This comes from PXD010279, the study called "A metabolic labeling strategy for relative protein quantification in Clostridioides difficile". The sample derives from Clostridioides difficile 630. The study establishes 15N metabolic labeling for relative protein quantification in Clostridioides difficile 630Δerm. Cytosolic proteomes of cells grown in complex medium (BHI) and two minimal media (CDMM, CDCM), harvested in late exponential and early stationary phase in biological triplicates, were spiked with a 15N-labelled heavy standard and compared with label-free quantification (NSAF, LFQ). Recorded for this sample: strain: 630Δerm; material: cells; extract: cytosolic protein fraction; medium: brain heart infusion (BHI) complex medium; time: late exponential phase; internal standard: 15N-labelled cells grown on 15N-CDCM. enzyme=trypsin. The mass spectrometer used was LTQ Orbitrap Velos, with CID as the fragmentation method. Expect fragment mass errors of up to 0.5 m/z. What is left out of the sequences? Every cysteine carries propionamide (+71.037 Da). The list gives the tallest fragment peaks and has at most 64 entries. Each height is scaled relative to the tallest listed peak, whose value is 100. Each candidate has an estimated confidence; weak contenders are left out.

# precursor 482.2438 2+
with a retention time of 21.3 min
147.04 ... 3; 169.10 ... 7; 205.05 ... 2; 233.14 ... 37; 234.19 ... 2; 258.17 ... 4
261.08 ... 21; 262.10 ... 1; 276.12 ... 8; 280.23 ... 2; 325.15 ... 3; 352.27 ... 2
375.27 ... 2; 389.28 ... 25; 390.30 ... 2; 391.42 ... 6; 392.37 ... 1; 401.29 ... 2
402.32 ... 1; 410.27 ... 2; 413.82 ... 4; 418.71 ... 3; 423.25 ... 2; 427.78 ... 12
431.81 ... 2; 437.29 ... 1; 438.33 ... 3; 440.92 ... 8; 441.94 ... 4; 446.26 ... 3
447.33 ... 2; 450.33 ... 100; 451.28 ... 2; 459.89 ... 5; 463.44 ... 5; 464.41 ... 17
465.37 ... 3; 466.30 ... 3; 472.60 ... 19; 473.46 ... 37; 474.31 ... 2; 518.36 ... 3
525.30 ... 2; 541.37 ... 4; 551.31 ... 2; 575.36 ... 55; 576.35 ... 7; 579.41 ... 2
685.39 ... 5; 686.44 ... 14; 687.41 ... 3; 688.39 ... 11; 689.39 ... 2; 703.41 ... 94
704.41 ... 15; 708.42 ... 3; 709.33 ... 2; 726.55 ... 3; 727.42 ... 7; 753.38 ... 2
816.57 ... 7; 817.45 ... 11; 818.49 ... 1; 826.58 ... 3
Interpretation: M[Oxidation]IQGEIEK
ID confidence: confident
Modifications: oxidation on M1
Chemical formula: C40H70N10O15S
Monoisotopic mass: 962.4743 Da
Precursor mass error: -1.3 ppm
Share of listed intensity explained: 59%
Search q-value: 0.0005
Organism: Clostridioides difficile
Neutral mass: 962.473 Da
Fragment ions: y(1) (147.04), a(2) (233.14), y(2)-H2O (258.17), b(2) (261.08), y(2) (276.12), b(3) or y(3) (389.28), b(4) (446.26), precursor-H2O++ (473.46), y(4) (518.36), y(5) (575.36), y(5) iso1 (576.35), y(6)-H2O (685.39), y(6)-NH3 (686.44), y(6)-NH3 iso1 (687.41), b(6) (688.39), b(6) iso1 (689.39), y(6) (703.41), y(6) iso1 (704.41), y(7) (816.57), b(7) (817.45), b(7) iso1 (818.49)